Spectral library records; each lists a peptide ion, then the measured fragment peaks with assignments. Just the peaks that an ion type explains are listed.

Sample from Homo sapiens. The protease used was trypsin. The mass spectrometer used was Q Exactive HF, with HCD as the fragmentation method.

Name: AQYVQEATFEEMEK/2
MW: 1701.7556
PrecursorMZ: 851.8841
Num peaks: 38
120.081 5 imm F
129.102 9 y1-H2O
130.086 4 y1-NH3
136.075 21 imm Y
147.112 10 y1
172.108 3 a2
183.076 26 b2-NH3
200.102 100 b2
228.134 4 internal VQ
235.143 21 internal YV-CO
258.107 7 internal QE
258.143 4 y2-H2O
263.137 7 internal YV
276.154 5 y2
277.117 3 internal FE
329.145 5 internal QEA
346.137 4 b3-NH3
363.164 49 b3
391.196 8 internal QYV
406.159 4 internal FEE
407.196 10 y3
434.237 4 a4
462.234 7 b4
507.207 3 internal TFEE
518.227 4 y4-H2O
536.236 13 y4
612.261 6 y10-H2O++
665.277 13 y5
719.329 5 b6
812.343 15 y6
913.391 21 y7
984.430 28 y8
1113.473 27 y9
1223.521 7 y10-H2O
1224.507 26 y10-NH3
1241.529 27 y10
1340.597 21 y11
1503.659 15 y12
Confidence in the match: 99%

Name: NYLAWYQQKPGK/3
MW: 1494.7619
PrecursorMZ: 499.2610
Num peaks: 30
129.102 28 y1-H2O
130.086 7 y1-NH3
136.075 100 imm Y
147.112 13 y1
157.133 11 internal LA-CO
159.091 39 imm W
185.128 7 internal LA
204.133 8 y2
230.128 11 internal AW-CO
249.158 20 internal YL-CO
250.117 55 a2
257.159 6 internal QK
258.122 19 internal AW
261.085 5 b2-NH3
277.154 6 internal YL
278.112 11 b2
292.129 8 internal YQ
301.185 38 y3
371.205 8 internal LAW
391.196 8 b3
420.185 6 internal YQQ
424.734 7 y7++
429.281 10 y4
509.260 7 y8-NH3++
517.772 9 y8++
553.291 7 y9++
557.340 10 y5
668.372 12 y6-NH3
685.398 13 y6
848.457 29 y7
Confidence in the match: 99%